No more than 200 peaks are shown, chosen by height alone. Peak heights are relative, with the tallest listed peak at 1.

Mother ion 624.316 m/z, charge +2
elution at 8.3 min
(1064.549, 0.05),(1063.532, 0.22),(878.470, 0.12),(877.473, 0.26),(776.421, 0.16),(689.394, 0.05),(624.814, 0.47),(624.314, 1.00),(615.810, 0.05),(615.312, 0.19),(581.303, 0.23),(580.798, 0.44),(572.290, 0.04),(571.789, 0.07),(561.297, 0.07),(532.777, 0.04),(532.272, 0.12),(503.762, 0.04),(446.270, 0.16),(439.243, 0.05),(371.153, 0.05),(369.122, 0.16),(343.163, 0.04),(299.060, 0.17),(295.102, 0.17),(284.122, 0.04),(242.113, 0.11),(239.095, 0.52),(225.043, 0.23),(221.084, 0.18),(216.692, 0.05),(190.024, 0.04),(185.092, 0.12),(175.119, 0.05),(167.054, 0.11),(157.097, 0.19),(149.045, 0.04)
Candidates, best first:
1) SPGETSKDAVTR (near certain, 99%)
Elemental formula: C50H86N16O21
Calculated monoisotopic mass: 1246.6153 Da
Protein: Phosphoglycerate kinase (pgk, Q0RH06)
Protein positions: 126-137
Taxon: Frankia alni
Stretches of unproven order: A9-T11
Annotated peaks:
175.119 y1
446.270 y4
561.297 y5
689.394 y6
776.421 y7
877.473 y8
439.243 y8++
503.762 y9++
1063.532 y10
532.272 y10++
580.798 y11++
185.092 b2
242.113 b3
371.153 b4
571.789 y11-H2O++
157.097 a2
343.163 a4
615.312 prec-H2O++
624.314 prec++
284.122 int. PGE
532.777 y10++ 13C
572.290 y11-H2O++ 13C
581.303 y11++ 13C
615.810 prec-H2O++ 13C
624.814 prec++ 13C
878.470 y8 13C

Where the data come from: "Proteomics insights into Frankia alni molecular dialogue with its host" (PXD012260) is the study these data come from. Taxonomy: Frankia alni ACN14a. Sample conditions: strain: ACN14a. The digestion used trypsin. MS used: Q Exactive.